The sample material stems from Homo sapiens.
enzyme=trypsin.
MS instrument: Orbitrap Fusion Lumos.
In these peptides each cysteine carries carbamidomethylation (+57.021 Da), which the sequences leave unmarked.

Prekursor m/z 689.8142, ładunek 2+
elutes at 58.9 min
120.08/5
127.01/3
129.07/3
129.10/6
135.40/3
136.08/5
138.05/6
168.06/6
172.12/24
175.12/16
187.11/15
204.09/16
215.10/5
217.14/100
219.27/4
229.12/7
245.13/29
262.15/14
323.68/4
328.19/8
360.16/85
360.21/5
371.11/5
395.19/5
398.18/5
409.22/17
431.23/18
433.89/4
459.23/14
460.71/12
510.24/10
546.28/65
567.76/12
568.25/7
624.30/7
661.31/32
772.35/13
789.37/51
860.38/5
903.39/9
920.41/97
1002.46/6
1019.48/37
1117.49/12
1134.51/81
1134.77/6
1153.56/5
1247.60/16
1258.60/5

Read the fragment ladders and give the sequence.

The precursor sits at m/z 689.8142 with charge 2+, so the neutral mass is 1377.614 Da.

y ladder, read from the C-terminal end, beginning with water plus a proton (19.018):
y1 175.12: +156.10 = R
y2 262.15: +87.03 = S
y3 409.22: +147.07 = F
y4 546.28: +137.06 = H
y5 661.31: +115.03 = D
y6 789.37: +128.06 = Q
y7 920.41: +131.04 = M
y8 1019.48: +99.07 = V
y9 1134.51: +115.03 = D
y10 1247.60: +113.09 = L/I
MH+ minus the last y ion: 131.02 = M

Here is the b series, read from the N-terminus and starting from a proton (1.007):
b2 245.13: +244.12 = a gap that fits F + P, or L/I + M (order open)
b3 360.16: +115.03 = D
b4 459.23: +99.07 = V
b(n) 1117.49: +658.26 = a gap, left open
From the last b ion to the whole peptide (MH+, less water): 243.12 = a gap that fits D + K, or G + W, or R + S (order open)

The matched peptide reads MLDVMQDHFSR and has a calculated mass of 1377.617 Da. Caveat: nothing in these steps tells L from I.

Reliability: 0.99
Fragment matches: 120.08 [immonium F], 175.12 [y1], 187.11 [int. DV-CO], 215.10 [int. DV], 217.14 [a2], 229.12 [int. LD], 245.13 [b2], 262.15 [y2], 328.19 [int. LDV], 360.16 [b3], 395.19 [y6++], 409.22 [y3], 431.23 [a4], 459.23 [b4], 460.71 [y7++], 510.24 [y8++], 546.28 [y4], 567.76 [y9++], 624.30 [y10++], 661.31 [y5], 772.35 [y6-NH3], 789.37 [y6], 903.39 [y7-NH3], 920.41 [y7], 1002.46 [y8-NH3], 1019.48 [y8], 1117.49 [b9], 1134.51 [y9], 1247.60 [y10]